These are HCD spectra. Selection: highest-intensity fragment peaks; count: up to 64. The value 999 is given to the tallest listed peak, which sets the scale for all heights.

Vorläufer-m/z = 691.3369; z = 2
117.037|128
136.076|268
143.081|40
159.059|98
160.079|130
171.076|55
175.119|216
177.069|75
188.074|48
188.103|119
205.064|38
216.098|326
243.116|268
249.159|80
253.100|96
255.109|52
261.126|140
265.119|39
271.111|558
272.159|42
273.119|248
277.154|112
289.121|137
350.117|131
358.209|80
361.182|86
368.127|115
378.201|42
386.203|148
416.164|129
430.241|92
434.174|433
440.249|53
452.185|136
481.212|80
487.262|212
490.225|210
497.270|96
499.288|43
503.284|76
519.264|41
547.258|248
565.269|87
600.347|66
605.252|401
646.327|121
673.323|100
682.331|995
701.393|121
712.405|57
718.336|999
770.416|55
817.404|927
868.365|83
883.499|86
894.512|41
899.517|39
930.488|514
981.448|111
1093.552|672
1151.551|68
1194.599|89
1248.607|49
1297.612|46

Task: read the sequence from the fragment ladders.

With a charge of 2+, the precursor at m/z 691.3369 amounts to 1380.659 Da as a neutral molecule.

From the C-terminus, the y series, with water plus one proton (19.018) as its origin:
y1 175.119: +156.101 = R
y(n) 361.182: +186.063 = tentatively W, or A + D, or E + G, order unknown
y(n) 490.225: +129.043 = E
y(n) 605.252: +115.027 = D
y(n) 718.336: +113.084 = L/I
y(n) 817.404: +99.068 = V
y(n) 930.488: +113.084 = L/I
y(n) 1093.552: +163.064 = Y
From: last y ion; to: whole peptide (MH+); difference: 288.11 = tentatively C(+57.02) + K, order unknown

What the steps support is [288.11 Da]YLVLDE[186.063 Da]R; they leave the rest open. L stands for leucine or isoleucine, which have the same mass.

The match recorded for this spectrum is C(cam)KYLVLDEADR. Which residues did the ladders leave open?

Gap 288.11 -> C(cam)K (288.126)
Gap 186.063 -> AD (186.064)
Peptide mass: 1380.671 Da (calculated).

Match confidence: 0.90
Assigned peaks: imm. Y = 136.08, y1 = 175.12, internal YL-CO = 249.16, y2-NH3 = 273.12, internal YL = 277.15, y3 = 361.18, y4 = 490.23, y5 = 605.25, precursor-H2O^2 = 682.33, y6 = 718.34, y7 = 817.40, y8 = 930.49, y9 = 1093.55